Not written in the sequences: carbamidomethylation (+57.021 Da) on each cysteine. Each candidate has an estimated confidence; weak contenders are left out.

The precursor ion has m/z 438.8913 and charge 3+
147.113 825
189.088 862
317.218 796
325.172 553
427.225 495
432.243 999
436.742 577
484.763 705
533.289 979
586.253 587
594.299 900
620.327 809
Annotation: 147.11 y1 | 317.22 y3 | 432.24 y4 | 533.29 y5 | 620.33 y6 | 594.30 b7 | 189.09 int(TS)
Best candidate: TGHVAAGTSTN[Deamidated]GLK
Reliability: very likely, 90%
Mass error: -4.2 ppm; Share of listed intensity explained: 68%; Bond coverage: 6 of 13; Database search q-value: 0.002; Species: Cricetulus griseus; Measured neutral mass: 1313.652 Da; Residues the ladder does not order: T1-G7, G12-L13

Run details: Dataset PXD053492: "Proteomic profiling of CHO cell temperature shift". The sample material stems from Cricetulus griseus. The sample: strain: CHO-K1 (monoclonal antibody producing); material: cells; medium: SFM-II; treatment: temperature shift to 31 °C. The proteins underwent trypsin digestion. MS/MS on Orbitrap Eclipse, fragmentation by HCD.